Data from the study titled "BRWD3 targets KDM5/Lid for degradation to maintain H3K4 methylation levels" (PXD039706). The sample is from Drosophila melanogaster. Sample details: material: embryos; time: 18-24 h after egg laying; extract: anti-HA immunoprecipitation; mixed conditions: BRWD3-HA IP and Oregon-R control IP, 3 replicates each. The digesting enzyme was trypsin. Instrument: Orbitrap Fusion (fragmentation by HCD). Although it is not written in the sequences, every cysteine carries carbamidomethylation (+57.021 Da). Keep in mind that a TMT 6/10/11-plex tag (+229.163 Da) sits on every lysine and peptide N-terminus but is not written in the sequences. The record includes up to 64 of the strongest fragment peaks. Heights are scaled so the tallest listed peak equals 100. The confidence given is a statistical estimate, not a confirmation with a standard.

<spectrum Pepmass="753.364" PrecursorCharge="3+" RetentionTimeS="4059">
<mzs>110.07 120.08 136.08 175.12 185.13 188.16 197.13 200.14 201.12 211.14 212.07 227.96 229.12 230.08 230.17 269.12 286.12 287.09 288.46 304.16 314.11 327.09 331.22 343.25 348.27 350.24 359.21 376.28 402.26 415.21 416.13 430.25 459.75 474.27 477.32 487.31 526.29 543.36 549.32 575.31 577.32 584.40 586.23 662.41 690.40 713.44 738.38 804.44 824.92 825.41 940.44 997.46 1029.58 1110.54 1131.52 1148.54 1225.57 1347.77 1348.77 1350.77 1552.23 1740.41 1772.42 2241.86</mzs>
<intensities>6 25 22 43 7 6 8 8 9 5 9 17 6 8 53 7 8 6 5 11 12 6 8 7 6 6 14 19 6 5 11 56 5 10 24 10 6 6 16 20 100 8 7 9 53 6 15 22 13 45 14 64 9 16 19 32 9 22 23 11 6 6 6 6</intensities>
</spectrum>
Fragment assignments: 120.08 = Imm-F, 136.08 = Imm-Y, 175.12 = y1, 201.12 = internal-DL-28, 229.12 = internal-DL, 230.08 = internal-ND, 230.17 = whole tag, 304.16 = y2, 331.22 = a1, 359.21 = b1, 402.26 = a2, 430.25 = b2, 474.27 = y4, 549.32 = a3, 575.31 = y5, 577.32 = b3, 662.41 = a4, 690.40 = b4, 738.38 = y6, 804.44 = b5, 825.41 = y7, 940.44 = y8, 997.46 = y9, 1110.54 = y10, 1131.52 = b8-17, 1148.54 = b8, 1225.57 = y11
Plausible peptides:
1. EAFLNNDDLGDSYTAVER: near certain
Mods: only the fixed ones | Molecular formula: C94[13C]4H149N24[15N]O36 | Explained intensity: 68% | Measured neutral mass: 2257.070 Da | Order taken from the database: N6-D7, A15-V16